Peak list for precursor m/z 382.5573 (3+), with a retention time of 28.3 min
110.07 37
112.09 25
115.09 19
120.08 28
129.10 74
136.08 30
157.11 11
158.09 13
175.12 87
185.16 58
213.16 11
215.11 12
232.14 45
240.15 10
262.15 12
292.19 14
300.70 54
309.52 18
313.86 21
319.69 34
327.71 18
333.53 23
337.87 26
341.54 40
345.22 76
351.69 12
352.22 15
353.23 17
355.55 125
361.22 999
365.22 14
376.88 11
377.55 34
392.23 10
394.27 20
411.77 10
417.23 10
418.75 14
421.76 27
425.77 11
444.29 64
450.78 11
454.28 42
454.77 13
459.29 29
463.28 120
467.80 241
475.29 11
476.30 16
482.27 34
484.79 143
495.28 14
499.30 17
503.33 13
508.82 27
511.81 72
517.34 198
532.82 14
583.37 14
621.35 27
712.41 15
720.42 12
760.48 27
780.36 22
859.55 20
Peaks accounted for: y_1 +R = 175.12 | y_2 +G = 232.14 | y_3 +I = 345.22 | y_4 +V = 444.29 | y_5++ +R = 300.70 | y_6++ +E = 365.22 | y_7++ +L = 421.76 | y_8++ +M[Oxidation] = 495.28 | b_3 +RM[Oxidation]L = 417.23 | b_5++ +ER = 351.69 | y_1-H2O = 157.11 | y_1-NH3 = 158.09 | y_2-NH3 = 215.11 | y_5-NH3 = 583.37 | y_5-NH3++ = 292.19 | y_6-NH3 = 712.41 | y_8-CH4SO++ = 463.28 | b_2-CH4SO = 240.15 | b_3-CH4SO = 353.23 | b_4-CH4SO = 482.27 | precursor-CH4SO+++ = 361.22 | precursor-NH3+++ = 376.88 | imm. R-NH3 = 112.09
Best candidate: RM[Oxidation]LERVIGR [highly likely, 90%]
Modifications: oxidation on M2
Calculated mass: 1144.6499 Da
Mass error: +0.2 ppm
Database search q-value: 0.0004
Protein: Phospholipid-transporting ATPase IF (ATP11B, Q9Y2G3)
Position in protein: 1135-1143
Organism: Homo sapiens
Neutral mass: 1144.650 Da

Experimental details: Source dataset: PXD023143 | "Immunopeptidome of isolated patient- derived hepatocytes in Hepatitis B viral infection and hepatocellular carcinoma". Species sampled: Homo sapiens. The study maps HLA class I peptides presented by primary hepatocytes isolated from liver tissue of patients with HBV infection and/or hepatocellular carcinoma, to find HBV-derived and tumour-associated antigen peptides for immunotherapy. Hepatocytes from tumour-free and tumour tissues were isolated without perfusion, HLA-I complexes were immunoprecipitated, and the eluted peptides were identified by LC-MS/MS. Keep in mind that nobody digested this sample with a protease before measuring it. Fragmentation was carried out by HCD, with Orbitrap Fusion Lumos as the instrument.